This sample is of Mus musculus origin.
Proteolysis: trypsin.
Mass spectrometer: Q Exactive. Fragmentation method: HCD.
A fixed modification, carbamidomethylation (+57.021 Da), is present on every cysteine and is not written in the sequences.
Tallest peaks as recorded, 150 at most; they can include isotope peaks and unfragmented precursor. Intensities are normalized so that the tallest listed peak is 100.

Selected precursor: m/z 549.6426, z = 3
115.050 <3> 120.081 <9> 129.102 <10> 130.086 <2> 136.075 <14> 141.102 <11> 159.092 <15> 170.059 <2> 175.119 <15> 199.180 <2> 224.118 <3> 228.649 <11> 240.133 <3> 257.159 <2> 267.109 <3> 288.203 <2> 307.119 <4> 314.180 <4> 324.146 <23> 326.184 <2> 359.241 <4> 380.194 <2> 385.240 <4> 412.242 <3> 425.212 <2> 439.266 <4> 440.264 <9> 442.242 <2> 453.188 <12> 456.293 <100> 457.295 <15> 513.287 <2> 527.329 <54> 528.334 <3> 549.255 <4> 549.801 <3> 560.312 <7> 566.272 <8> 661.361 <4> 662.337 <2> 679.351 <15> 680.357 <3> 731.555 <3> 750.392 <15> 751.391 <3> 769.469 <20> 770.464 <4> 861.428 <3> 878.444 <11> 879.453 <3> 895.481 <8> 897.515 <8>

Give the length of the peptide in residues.
Its length is 13 residues.

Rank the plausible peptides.
1. WHELLAQK(gg)APALR [99%]

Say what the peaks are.
159.092 imm(W), 175.119 y1, 228.649 y4++, 240.133 internal APA, 267.109 internal HE, 288.203 y2, 314.180 internal K(gg)A, 324.146 b2, 359.241 y3, 380.194 internal HEL, 385.240 y6++, 439.266 y4-NH3, 442.242 internal AQK(gg), 453.188 b3, 456.293 y4, 457.295 y4 isotope, 527.329 y5, 528.334 y5 isotope, 566.272 b4, 679.351 b5, 680.357 b5 isotope, 750.392 b6, 751.391 b6 isotope, 769.469 y6, 861.428 b7-NH3, 878.444 b7, 879.453 b7 isotope, 897.515 y7